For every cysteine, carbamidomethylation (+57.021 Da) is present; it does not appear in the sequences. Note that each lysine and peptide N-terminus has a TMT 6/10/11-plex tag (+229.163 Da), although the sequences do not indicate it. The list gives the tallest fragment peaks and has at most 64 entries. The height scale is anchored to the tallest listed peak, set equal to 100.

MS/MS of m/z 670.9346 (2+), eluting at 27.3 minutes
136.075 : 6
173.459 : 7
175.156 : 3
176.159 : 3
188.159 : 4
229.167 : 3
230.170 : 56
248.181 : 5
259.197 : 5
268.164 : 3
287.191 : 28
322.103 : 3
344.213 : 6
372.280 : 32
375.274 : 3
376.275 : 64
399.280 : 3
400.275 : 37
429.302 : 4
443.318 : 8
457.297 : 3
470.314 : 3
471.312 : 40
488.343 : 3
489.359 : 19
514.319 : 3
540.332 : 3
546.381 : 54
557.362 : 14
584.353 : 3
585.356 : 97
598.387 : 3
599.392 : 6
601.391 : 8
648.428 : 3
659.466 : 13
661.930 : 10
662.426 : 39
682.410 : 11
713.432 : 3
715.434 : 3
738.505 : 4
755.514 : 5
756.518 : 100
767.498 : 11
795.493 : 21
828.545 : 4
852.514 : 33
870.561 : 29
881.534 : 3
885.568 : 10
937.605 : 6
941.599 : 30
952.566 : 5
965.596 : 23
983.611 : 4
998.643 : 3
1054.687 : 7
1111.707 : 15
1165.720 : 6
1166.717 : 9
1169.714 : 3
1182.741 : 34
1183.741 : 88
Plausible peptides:
1. GIANPLGIK (confidence 99%)
Formula: C56[13C]8H111N13[15N]2O15 | Precursor mass error: -3.5 ppm | Explained intensity: 73% | Bonds covered: 8 of 8 | Precursor neutral mass: 1339.855 Da
Fragment matches: 376.28 (y1), 489.36 (y2), 546.38 (y3), 659.47 (y4), 756.52 (y5), 870.56 (y6), 941.60 (y7), 1054.69 (y8), 287.19 (b1), 400.28 (b2), 471.31 (b3), 585.36 (b4), 682.41 (b5), 795.49 (b6), 852.51 (b7), 965.60 (b8), 259.20 (a1), 372.28 (a2), 443.32 (a3), 557.36 (a4), 767.50 (a6), 937.61 (a8), 661.93 (parent-H2O 2+), 662.43 (parent-NH3 2+), 268.16 (int(PLG)), 230.17 (cleaved tag)

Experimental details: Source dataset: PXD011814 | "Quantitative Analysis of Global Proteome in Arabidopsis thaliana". This one is from Arabidopsis thaliana. Sample details: material: seedling. Peptides were produced with trypsin as the protease. Acquired on Q Exactive with HCD.